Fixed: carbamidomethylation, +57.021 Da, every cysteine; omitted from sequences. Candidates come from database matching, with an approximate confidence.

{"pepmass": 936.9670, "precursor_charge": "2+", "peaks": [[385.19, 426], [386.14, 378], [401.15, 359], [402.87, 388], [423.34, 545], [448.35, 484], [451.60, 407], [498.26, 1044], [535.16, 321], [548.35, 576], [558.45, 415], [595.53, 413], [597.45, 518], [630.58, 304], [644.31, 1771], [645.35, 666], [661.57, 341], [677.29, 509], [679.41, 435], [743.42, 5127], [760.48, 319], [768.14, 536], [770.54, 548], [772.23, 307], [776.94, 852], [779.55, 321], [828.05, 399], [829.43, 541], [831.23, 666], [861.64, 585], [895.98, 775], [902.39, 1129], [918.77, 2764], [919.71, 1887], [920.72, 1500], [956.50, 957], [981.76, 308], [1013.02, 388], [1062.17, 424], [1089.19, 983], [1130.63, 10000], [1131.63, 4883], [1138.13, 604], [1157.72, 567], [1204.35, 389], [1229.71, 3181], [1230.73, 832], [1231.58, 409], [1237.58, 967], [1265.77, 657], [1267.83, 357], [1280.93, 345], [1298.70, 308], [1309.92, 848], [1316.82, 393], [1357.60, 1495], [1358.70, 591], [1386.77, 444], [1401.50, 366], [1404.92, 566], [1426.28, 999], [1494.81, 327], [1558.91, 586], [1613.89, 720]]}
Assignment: [Delta:H(2)C(2)]-ECSLQVPEDELVSTLK - tentative
Identified fragments: 385.19 [b3-H2O], 448.35 [y4], 498.26 [b4-H2O], 644.31 [b5], 645.35 [b5 13C], 679.41 [y12 2+], 743.42 [b6], 779.55 [y14 2+], 1130.63 [y10], 1131.63 [y10 13C], 1229.71 [y11], 1230.73 [y11 13C], 1298.70 [a11], 1357.60 [y12], 1358.70 [y12 13C], 1494.81 [b13-H2O], 1613.89 [b14]

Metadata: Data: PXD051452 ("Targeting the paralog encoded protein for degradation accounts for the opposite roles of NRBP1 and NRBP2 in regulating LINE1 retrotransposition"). Source organism: Homo sapiens. The sample: strain: MCF-7; material: cells; extract: immunoprecipitate, in-gel trypsin digest. Digest: trypsin. Fragment tolerance: 0.5 m/z.